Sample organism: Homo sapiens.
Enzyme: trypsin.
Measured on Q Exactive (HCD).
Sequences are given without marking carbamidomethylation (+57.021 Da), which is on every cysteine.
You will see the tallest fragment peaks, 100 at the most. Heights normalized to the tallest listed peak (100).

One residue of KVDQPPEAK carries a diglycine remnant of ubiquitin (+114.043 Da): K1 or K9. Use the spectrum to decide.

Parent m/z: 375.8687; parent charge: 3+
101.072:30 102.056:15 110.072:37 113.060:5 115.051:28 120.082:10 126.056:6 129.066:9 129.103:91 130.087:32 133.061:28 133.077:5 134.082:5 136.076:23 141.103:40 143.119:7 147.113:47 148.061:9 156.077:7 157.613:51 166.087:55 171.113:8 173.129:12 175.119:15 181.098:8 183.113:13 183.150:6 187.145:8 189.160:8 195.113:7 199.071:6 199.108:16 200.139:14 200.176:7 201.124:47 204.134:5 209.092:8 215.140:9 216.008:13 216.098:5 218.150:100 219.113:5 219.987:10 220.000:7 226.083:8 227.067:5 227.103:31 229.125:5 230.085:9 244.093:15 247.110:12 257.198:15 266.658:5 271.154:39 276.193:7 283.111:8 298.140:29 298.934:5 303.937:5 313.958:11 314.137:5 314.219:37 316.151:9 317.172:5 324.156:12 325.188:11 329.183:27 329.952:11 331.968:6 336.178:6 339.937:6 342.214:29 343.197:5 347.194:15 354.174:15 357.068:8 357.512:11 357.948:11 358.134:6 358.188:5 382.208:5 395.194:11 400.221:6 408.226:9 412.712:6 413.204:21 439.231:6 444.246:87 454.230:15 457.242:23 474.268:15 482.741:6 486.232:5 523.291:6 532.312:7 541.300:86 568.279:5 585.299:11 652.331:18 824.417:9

The modification is placed on K1, which gives K(gg)VDQPPEAK. Compatible with y2 at 218.150, y4 at 444.246 and y5 at 541.300: K1. Not compatible: K9.

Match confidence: confident, 99%
Marked peaks: 101.072 = immonium Q; 102.056 = immonium E; 129.103 = y1-H2O; 130.087 = y1-NH3; 147.113 = y1; 200.139 = y2-H2O; 201.124 = y2-NH3; 218.150 = y2; 229.125 = b3++; 271.154 = y5++; 298.140 = internal-PEA; 314.219 = a2; 324.156 = internal-PPE; 325.188 = b2-NH3; 329.183 = y3-H2O; 342.214 = b2; 347.194 = y3; 395.194 = internal-PPEA; 439.231 = b3-H2O; 444.246 = y4; 457.242 = b3; 523.291 = y5-H2O; 541.300 = y5; 568.279 = b4-NH3; 585.299 = b4; 652.331 = y6-NH3